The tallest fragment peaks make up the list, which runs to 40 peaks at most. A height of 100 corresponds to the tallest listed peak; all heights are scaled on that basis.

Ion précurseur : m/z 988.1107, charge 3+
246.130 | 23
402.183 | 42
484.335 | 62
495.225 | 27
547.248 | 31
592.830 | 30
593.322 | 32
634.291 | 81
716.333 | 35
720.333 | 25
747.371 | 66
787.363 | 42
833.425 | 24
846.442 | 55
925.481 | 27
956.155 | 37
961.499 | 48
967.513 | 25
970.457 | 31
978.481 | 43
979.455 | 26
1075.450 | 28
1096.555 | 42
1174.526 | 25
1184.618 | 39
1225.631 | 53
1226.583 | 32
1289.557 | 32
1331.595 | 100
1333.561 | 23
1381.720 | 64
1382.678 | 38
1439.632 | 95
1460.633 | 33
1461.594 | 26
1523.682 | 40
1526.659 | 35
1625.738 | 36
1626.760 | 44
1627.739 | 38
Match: GHMVAGYAC[Carbamidomethyl]QVDFSPDMSYVISGDGNGK (fairly confident, 90%)
Mods: carbamidomethylation on C9 | Formula: C126H188N34O43S3 | Calculated monoisotopic mass: 2961.2732 Da | Explained intensity: 39% | Order not fixed by the main ion series: G1-Y7, C9-Q10, P15-M17, S18-Y19, G23-K28
Fragment matches:
547.25  y6
634.29  y7
747.37  y8
846.44  y9
1096.56  y11
1439.63  y14
720.33  y14(2+)
1526.66  y15
716.33  b7
787.36  b8
1075.45  b10
1174.53  b11
1289.56  b12
1523.68  b14

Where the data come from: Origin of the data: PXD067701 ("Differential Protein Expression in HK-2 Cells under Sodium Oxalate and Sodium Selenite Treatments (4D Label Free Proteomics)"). The biological source of the sample is Homo sapiens. Sample conditions: strain: HK-2; material: cells. Peptides were produced with trypsin as the protease. The instrument was Q Exactive, and the fragmentation method was HCD.